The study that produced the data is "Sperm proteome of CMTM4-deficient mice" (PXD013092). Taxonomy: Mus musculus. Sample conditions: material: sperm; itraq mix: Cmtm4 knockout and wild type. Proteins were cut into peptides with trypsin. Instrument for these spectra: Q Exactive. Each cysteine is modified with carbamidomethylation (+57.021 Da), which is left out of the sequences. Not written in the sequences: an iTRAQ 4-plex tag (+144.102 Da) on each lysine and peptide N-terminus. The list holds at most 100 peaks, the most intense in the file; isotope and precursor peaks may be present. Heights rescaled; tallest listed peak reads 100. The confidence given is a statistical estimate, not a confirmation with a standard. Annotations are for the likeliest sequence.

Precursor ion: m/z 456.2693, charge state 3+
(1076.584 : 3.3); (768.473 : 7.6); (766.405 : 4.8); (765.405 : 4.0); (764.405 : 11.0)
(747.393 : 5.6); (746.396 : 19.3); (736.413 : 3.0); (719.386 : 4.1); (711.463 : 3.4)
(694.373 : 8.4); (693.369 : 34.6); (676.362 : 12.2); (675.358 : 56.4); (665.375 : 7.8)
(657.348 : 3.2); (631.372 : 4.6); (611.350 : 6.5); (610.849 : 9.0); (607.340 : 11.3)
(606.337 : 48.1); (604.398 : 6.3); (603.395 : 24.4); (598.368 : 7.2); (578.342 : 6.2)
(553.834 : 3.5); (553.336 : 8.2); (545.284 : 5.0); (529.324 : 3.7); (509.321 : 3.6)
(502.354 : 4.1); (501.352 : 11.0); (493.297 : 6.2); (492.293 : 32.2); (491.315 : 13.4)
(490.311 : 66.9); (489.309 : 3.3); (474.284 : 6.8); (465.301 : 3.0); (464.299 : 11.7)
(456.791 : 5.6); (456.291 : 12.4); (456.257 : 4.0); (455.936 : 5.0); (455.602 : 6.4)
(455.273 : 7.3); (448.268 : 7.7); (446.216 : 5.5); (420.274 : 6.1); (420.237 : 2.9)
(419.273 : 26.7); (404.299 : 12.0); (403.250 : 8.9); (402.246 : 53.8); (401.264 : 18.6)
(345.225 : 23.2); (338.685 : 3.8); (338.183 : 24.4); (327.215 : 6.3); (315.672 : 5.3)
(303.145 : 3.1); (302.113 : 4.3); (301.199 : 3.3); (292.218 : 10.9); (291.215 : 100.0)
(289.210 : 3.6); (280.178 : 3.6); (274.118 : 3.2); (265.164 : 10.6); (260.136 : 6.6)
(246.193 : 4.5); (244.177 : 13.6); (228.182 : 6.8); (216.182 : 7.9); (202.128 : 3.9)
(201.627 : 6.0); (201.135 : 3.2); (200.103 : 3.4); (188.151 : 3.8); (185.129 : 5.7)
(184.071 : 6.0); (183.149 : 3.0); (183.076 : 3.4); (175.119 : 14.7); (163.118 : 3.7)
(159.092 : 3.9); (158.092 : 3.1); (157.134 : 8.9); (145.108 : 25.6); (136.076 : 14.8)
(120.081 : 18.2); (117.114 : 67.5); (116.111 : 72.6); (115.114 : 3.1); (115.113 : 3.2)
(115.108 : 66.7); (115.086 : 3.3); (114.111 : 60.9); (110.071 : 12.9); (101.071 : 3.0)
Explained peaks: 291.215 -> y1 +K | 419.273 -> y2 +Q | 490.311 -> y3 +A | 603.395 -> y4 +L | 244.177 -> b1 +V | 345.225 -> b2 +T | 492.293 -> b3 +F | 606.337 -> b4 +N | 693.369 -> b5 +S | 764.405 -> b6 +A | 1076.584 -> b9 +LAQ | 401.264 -> y2-H2O | 402.246 -> y2-NH3 | 201.627 -> y2-NH3++ | 327.215 -> b2-H2O | 474.284 -> b3-H2O | 675.358 -> b5-H2O | 746.396 -> b6-H2O | 216.182 -> a1 | 464.299 -> a3 | 578.342 -> a4 | 665.375 -> a5 | 736.413 -> a6 | 157.134 -> internal AL-CO | 185.129 -> internal AL | 200.103 -> internal AQ | 101.071 -> imm. Q | 120.081 -> imm. F | 145.108 -> cleaved tag | 114.111 -> reporter ion | 115.108 -> reporter ion | 115.113 -> reporter ion | 115.114 -> reporter ion | 116.111 -> reporter ion | 117.114 -> reporter ion | 292.218 -> y1 isotope | 403.250 -> y2-NH3 isotope | 420.274 -> y2 isotope | 465.301 -> a3 isotope | 491.315 -> y3 isotope | 493.297 -> b3 isotope | 604.398 -> y4 isotope | 607.340 -> b4 isotope | 676.362 -> b5-H2O isotope | 694.373 -> b5 isotope | 747.393 -> b6-H2O isotope | 765.405 -> b6 isotope
Likeliest peptide: VTFNSALAQK (99%)
Protein's organism: Mus musculus | Residues whose order the peaks leave open: none